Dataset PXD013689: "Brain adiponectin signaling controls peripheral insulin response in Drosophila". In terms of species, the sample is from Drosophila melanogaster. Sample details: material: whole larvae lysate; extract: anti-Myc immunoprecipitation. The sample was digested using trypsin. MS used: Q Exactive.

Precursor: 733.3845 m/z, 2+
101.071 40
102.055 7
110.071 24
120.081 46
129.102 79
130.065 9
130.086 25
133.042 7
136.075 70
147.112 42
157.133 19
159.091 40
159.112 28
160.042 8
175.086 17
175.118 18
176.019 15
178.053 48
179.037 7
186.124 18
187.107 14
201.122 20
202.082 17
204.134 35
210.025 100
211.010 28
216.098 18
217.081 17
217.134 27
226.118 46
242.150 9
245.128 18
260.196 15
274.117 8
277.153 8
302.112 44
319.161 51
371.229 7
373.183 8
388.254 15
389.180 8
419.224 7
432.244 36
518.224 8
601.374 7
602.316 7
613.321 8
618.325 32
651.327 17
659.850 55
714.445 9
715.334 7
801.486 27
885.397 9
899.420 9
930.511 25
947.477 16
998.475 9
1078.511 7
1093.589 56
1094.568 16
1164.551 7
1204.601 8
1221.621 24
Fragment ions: immonium Q = 101.071, immonium E = 102.055, immonium F = 120.081, y(1)-H2O = 129.102, y(1)-NH3 = 130.086, immonium Y = 136.075, y(1) = 147.112, a(2) = 217.134, b(2) = 245.128, y(2) = 260.196, y(3)-NH3 = 371.229, b(3) = 373.183, y(3) = 388.254, int PQY = 389.180, int PQYE = 518.224, y(5) = 601.374, y(10)-H2O^2 = 602.316, y(11)^2 = 659.850, y(6) = 714.445, y(7) = 801.486, y(8) = 930.511, b(9) = 1078.511, y(9) = 1093.589, y(10)-NH3 = 1204.601
What it could be: {"FPQYESLNVQIK": 0.90}
Mods: none | Monoisotopic mass: 1464.7613 Da | Mass error: -4.7 ppm | Intensity explained: 41% | Backbone bonds with an ion: 10 of 11 | Source protein: Mitochondrial ribosomal protein L48, isoform A (mRpL48, Q9VQ35) | Taxon: Drosophila melanogaster | Observed mass: 1464.754 Da